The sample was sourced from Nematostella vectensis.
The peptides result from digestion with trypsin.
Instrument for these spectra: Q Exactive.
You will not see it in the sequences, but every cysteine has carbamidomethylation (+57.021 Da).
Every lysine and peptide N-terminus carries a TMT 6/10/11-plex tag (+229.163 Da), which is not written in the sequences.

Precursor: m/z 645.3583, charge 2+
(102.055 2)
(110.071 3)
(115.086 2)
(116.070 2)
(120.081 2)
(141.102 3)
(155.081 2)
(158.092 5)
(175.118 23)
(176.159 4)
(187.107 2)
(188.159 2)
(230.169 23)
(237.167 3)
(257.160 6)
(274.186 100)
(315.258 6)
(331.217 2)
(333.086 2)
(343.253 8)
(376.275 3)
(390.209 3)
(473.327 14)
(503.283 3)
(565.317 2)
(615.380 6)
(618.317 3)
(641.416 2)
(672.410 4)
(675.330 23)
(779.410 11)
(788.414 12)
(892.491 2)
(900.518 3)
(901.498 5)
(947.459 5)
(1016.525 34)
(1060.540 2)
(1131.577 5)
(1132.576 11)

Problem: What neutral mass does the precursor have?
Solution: It comes to 1288.702 Da, via (m/z − 1.00728) × 2.

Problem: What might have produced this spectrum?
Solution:
* LCGDLIDVR [0.99]

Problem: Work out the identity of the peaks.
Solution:
m/z 158.092: y1-NH3
m/z 175.118: y1
m/z 230.169: intact tag
m/z 257.160: y2-NH3
m/z 274.186: y2
m/z 315.258: a1
m/z 333.086: int(CGD)
m/z 343.253: b1
m/z 503.283: b2
m/z 615.380: y5
m/z 675.330: b4
m/z 788.414: b5
m/z 901.498: b6
m/z 947.459: y8
m/z 1016.525: b7

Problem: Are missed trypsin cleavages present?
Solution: Zero.

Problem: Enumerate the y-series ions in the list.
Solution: y1, y2, y5 and y8.

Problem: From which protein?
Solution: Uncharacterized protein (NEMVEDRAFT_v1g107943, A7S7M6), residues 472 to 480; number of other genes with the same peptide: 1.

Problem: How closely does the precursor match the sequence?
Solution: The calculated value is m/z 645.3579, and the resulting error is +0.6 ppm.